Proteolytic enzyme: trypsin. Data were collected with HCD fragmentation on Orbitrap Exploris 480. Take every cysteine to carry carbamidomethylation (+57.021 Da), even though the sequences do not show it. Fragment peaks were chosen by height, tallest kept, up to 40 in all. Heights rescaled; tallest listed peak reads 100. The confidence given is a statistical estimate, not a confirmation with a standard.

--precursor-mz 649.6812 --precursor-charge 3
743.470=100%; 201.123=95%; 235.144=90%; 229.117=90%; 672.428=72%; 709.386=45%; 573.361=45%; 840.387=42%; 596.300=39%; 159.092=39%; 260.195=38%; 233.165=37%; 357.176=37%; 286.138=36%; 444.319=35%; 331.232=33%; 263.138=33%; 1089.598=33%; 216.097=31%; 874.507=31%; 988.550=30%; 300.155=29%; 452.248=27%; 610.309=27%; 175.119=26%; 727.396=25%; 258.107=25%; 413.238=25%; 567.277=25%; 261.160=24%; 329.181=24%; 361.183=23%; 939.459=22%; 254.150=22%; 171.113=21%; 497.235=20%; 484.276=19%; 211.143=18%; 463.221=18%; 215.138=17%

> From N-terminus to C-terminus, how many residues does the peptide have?
Number of residues: 19.

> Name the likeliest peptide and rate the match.
1. VEGAVGTLMTNMAVELALK (99%)

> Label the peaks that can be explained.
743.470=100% [y7]; 201.123=95% [a2]; 235.144=90% [?]; 229.117=90% [b2]; 672.428=72% [y6]; 709.386=45% [b8-H2O]; 573.361=45% [y5]; 840.387=42% [?]; 596.300=39% [b7-H2O]; 159.092=39% [?]; 260.195=38% [y2]; 233.165=37% [?]; 357.176=37% [b4]; 286.138=36% [b3]; 444.319=35% [y4]; 331.232=33% [y3]; 263.138=33% [?]; 1089.598=33% [y10]; 216.097=31% [internal TN]; 874.507=31% [y8]; 988.550=30% [y9]; 300.155=29% [internal AVE]; 452.248=27% [?]; 610.309=27% [?]; 175.119=26% [?]; 727.396=25% [b8]; 258.107=25% [internal EGA]; 413.238=25% [internal AVEL]; 567.277=25% [?]; 261.160=24% [?]; 329.181=24% [a4]; 361.183=23% [?]; 939.459=22% [?]; 254.150=22% [?]; 171.113=21% [internal AV]; 497.235=20% [?]; 484.276=19% [?]; 211.143=18% [?]; 463.221=18% [?]; 215.138=17% [internal TL]

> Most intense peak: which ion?
m/z 743.470 is due to y7, that is, the last 7 residues (AVELALK), charge 1+.

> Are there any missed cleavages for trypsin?
None present.

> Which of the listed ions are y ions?
y2, y3, y4, y5, y6, y7, y8, y9 and y10.